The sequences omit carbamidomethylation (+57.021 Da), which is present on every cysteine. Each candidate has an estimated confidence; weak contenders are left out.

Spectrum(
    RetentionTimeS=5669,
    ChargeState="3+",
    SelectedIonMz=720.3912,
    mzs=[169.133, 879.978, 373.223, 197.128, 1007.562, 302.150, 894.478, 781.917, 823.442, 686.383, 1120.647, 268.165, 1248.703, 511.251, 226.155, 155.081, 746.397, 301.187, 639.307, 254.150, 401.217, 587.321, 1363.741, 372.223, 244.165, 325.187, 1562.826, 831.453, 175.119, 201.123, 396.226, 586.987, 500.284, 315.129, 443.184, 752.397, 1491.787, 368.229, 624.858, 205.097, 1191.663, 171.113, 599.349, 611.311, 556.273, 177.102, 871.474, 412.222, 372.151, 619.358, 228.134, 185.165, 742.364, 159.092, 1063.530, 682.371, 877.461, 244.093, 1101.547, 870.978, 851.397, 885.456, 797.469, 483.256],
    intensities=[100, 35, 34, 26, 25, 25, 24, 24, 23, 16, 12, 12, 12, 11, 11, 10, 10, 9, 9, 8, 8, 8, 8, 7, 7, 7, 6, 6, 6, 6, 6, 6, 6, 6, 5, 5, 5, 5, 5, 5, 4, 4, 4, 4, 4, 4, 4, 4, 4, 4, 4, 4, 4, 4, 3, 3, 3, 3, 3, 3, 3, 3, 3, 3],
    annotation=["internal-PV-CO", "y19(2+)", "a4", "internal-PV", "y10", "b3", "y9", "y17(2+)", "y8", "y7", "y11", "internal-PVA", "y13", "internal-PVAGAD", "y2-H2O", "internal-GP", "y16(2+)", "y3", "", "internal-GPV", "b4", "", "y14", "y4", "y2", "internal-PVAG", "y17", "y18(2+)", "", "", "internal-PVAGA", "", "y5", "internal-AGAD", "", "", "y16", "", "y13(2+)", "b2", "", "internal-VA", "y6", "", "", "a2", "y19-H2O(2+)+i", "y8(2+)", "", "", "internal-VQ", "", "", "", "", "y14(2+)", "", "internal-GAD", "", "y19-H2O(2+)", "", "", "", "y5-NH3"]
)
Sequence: FGPVPVAGADGAILAHSVQAGPK (99%)
PTMs: none | Molecular formula: C98H155N27O28 | Theoretical neutral mass: 2158.1535 Da | Explained intensity: 84% | Backbone bonds with an ion: 18 of 22 | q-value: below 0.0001 | Neutral mass: 2158.152 Da | Order not fixed by the main ion series: F1-G2, G8-A9, G11-A12, P22-K23

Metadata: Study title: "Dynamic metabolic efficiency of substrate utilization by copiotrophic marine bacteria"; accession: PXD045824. Species listed for the study: Alteromonas macleodii and Ruegeria pomeroyi DSS-3. Sample details: strain: DSS-3; material: cells; medium: glucose + acetate. Proteins were digested with trypsin. Instrument for these spectra: Orbitrap Fusion.